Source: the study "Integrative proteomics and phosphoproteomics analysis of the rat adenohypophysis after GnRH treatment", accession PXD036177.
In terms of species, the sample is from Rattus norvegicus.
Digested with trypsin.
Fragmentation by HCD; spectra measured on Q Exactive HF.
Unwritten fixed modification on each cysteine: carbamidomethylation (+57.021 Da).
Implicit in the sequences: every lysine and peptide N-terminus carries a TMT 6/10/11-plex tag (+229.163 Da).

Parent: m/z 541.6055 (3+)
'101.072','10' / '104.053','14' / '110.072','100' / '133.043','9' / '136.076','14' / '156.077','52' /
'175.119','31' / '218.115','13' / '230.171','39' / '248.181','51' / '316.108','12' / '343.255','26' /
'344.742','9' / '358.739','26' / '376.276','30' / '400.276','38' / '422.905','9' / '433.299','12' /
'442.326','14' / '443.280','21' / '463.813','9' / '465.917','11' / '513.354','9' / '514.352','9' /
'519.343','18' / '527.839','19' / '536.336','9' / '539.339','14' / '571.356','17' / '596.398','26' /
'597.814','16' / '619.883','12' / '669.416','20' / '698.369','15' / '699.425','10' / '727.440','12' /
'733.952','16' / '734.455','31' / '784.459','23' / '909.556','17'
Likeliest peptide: GIPVMGHSEGICH
Reliability: near certain, 98%
Elemental formula: C66[13C]4H112N19[15N]O20S2; Theoretical neutral mass: 1621.7908 Da; Error: +2.4 ppm; Explained intensity: 40%; Backbone bonds with an ion: 7 of 12; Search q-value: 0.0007; Protein: Delta-1-pyrroline-5-carboxylate synthase (Aldh18a1, A0A8I6AAN3); Position in protein: 573-585; Species: Rattus norvegicus; Measured neutral mass: 1621.795 Da; Peptide ends: one end was not made by the enzyme; Residues whose order the peaks leave open: G1-I2, P3-V4, H7-G10
Annotation: 156.077 y1 +H; 316.108 y2 +C; 400.276 b2 +GI; 596.398 b4 +PV; 727.440 b5 +M; 784.459 b6 +G; 597.814 b10++; 104.053 Imm-M; 110.072 Imm-H; 133.043 Imm-C(cam); 230.171 cleaved tag